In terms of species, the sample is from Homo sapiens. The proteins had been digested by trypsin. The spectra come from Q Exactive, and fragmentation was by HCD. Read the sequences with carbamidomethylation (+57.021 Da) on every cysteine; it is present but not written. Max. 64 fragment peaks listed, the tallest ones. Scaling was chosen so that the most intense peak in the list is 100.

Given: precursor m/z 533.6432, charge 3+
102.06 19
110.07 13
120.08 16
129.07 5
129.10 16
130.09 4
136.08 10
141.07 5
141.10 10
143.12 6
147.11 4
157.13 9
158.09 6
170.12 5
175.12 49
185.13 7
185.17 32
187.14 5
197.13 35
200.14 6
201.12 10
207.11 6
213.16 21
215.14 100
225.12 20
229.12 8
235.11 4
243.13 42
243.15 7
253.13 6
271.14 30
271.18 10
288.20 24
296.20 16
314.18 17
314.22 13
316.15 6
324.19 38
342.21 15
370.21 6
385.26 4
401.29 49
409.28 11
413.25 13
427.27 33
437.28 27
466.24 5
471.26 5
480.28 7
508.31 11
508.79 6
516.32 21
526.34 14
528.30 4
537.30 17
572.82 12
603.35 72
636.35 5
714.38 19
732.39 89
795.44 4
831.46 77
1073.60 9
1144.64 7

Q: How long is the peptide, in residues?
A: A total of 13 residues.

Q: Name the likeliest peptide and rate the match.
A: ELVLAK[GG]VESDILR, 99%

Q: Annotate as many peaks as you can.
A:
m/z 102.06: a1
m/z 157.13: internal LA-CO
m/z 158.09: y1-NH3
m/z 175.12: y1
m/z 185.13: internal LA
m/z 185.17: internal LV-CO
m/z 201.12: internal VE-CO
m/z 213.16: internal LV
m/z 215.14: a2
m/z 225.12: b2-H2O
m/z 229.12: internal VE
m/z 243.13: b2
m/z 271.18: y2-NH3
m/z 288.20: y2
m/z 314.18: internal AK[GG]
m/z 314.22: internal K[GG]V-CO
m/z 316.15: internal VES
m/z 324.19: b3-H2O
m/z 342.21: internal K[GG]V
m/z 401.29: y3
m/z 413.25: internal AK[GG]V
m/z 427.27: internal LAK[GG]
m/z 437.28: b4-H2O
m/z 471.26: internal K[GG]VE
m/z 508.31: b5-H2O
m/z 516.32: y4
m/z 526.34: internal VLAK[GG]
m/z 528.30: y8-H2O^2
m/z 537.30: y8^2
m/z 572.82: y9^2
m/z 603.35: y5
m/z 714.38: y6-H2O
m/z 732.39: y6
m/z 831.46: y7
m/z 1073.60: y8
m/z 1144.64: y9